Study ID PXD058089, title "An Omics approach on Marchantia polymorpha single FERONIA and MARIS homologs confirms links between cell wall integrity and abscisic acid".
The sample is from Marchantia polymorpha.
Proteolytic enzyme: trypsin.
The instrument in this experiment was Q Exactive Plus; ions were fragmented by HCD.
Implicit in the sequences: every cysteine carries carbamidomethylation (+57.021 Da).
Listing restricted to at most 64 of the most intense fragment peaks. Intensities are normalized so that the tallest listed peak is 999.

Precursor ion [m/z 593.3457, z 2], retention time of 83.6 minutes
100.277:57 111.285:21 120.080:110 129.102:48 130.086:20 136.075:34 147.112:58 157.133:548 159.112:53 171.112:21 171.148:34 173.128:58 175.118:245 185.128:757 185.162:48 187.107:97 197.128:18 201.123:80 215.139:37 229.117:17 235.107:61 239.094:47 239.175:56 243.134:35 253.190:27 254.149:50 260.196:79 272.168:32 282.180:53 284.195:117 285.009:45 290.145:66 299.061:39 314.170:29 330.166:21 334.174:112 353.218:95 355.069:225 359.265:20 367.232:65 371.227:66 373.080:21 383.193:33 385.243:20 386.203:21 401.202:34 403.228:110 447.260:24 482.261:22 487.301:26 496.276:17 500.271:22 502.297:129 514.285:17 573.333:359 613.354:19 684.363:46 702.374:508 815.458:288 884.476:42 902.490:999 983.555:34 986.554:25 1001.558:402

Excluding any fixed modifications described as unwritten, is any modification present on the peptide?
No, none to report.

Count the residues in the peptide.
11 residues long.

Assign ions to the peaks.
902.49 y(8), 185.13 b(2), 157.13 a(2), 702.37 y(6), 1001.56 y(9), 573.33 y(5), 815.46 y(7), 175.12 y(1), 502.30 y(4), 284.20 b(3), 403.23 y(3), 187.11 internal VS, 353.22 b(4)-H2O, 201.12 internal SL, 290.15 y(2), 371.23 b(4), 173.13 internal SL-CO, 159.11 internal VS-CO, 684.36 y(6)-H2O, 884.48 y(8)-H2O, 215.14 internal LE-CO, 243.13 internal LE, 401.20 internal SLEA, 983.56 y(9)-H2O, 314.17 internal LEA, 330.17 internal SLE, 386.20 y(3)-NH3, 171.11 internal AV, 613.35 b(6), 229.12 internal ID

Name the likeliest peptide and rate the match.
* ALVSLEAVIDR (99%)

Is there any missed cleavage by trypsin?
None present.

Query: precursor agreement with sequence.
By calculation the m/z is 593.3455, which means an error of +0.3 ppm.

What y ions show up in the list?
y1, y2, y3, y4, y5, y6, y7, y8 and y9.

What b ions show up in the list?
b2, b3, b4 and b6.